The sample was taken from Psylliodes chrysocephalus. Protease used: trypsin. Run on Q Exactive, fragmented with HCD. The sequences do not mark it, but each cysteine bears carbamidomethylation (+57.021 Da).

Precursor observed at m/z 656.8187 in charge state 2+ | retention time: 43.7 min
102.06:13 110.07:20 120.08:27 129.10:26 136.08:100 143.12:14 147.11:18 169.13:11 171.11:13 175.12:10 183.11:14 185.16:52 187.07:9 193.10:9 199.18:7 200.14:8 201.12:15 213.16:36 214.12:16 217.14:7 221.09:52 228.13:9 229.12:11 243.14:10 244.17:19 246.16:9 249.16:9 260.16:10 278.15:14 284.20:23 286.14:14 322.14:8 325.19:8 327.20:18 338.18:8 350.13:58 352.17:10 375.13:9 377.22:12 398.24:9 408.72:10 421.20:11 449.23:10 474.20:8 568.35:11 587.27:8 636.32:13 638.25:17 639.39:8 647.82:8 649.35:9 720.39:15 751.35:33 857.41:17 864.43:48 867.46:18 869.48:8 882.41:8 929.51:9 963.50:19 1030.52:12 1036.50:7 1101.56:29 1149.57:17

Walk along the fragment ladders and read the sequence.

A neutral mass of 1311.623 Da follows from the precursor at m/z 656.8187 with charge 2+.

The y series goes from the C-terminus, and its starting value is water plus a proton (19.018):
y1 147.11: +128.09 = K
y2 278.15: +131.04 = M
y3 377.22: +99.07 = V
y5 636.32: +259.10 = a mass that would fit C(+57.02) + V, or M + Q
y6 751.35: +115.03 = D
y7 864.43: +113.08 = L/I
y8 963.50: +99.07 = V
y(n) 1149.57: +186.07 = a mass that would fit W, or A + D, or E + G
Subtracting the last y ion from MH+: 163.06 = Y

The b series goes from the N-terminus, and its starting value is a proton (1.007):
b2 221.09: +220.08 = a mass that would fit G + Y
b3 350.13: +129.04 = E

Between the cleavages of b 221.09 and y 1149.57, by the precursor mass: 57.02 = G

These steps get as far as YGEVLD<259.10>VMK, leaving the gaps open. Any L could be I.

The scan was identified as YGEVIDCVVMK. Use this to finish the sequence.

- C(cam)V: calculated 259.099, observed 259.10
Its calculated mass is 1311.620 Da, and the precursor gives 1311.623.

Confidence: very high
Fragment annotation: 136.08 -> imm(Y) | 350.13 -> b3 | 221.09 -> b2 | 864.43 -> y7 | 751.35 -> y6 | 129.10 -> y1-H2O | 963.50 -> y8 | 147.11 -> y1 | 1149.57 -> y10 | 286.14 -> GEV internal | 278.15 -> y2 | 636.32 -> y5 | 102.06 -> imm(E) | 377.22 -> y3 | 193.10 -> a2 | 375.13 -> DCV internal | 474.20 -> DCVV internal | 322.14 -> a3
Further peaks fit a co-eluting peptide: VIAYFATVGASSK (2+, m/z 657.36): 213.16 -> b2 | 284.20 -> b3 | 449.23 -> y5 | 649.35 -> y7 | 720.39 -> y8 | 867.46 -> y9 | 1030.52 -> y10 | 1101.56 -> y11